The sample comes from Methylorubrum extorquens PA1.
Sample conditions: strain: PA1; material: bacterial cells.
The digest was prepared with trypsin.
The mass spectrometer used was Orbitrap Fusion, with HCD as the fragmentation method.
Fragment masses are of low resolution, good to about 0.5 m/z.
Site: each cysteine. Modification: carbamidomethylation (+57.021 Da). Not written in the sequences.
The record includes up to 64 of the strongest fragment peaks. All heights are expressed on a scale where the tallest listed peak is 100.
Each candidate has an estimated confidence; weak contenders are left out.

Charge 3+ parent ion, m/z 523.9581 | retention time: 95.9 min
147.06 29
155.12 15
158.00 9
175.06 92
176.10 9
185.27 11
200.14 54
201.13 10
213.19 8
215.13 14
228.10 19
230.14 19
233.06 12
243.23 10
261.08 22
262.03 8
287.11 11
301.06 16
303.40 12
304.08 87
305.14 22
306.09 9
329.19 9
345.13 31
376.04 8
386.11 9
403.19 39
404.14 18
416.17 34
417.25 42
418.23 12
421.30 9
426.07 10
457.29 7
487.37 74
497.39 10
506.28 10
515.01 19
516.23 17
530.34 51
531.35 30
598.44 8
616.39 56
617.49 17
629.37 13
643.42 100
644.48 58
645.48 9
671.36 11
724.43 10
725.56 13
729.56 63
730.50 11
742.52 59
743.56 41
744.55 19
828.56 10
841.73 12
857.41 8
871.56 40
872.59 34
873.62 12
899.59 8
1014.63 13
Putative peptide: NITGAVN(+0.98)AVIEAAGLR
Estimated confidence: secure, 98%
Modified residues: deamidation on N7
Calculated mass: 1568.8522 Da
Cleavages seen: 13 of 15
Source protein: Nucleoside diphosphate kinase (ndk, A9W4A4)
Protein's organism: Methylorubrum extorquens
Precursor neutral mass: 1568.852 Da
Residues whose order the peaks leave open: N1-I2, G14-L15
Ions assigned: 175.06 (y1), 345.13 (y3), 416.17 (y4), 487.37 (y5), 616.39 (y6), 729.56 (y7), 828.56 (y8), 899.59 (y9), 1014.63 (y10), 228.10 (b2), 329.19 (b3), 386.11 (b4), 457.29 (b5), 671.36 (b7), 742.52 (b8), 421.30 (b9(2+)), 598.44 (y6-H2O), 200.14 (a2), 617.49 (y6 iso1), 730.50 (y7 iso1)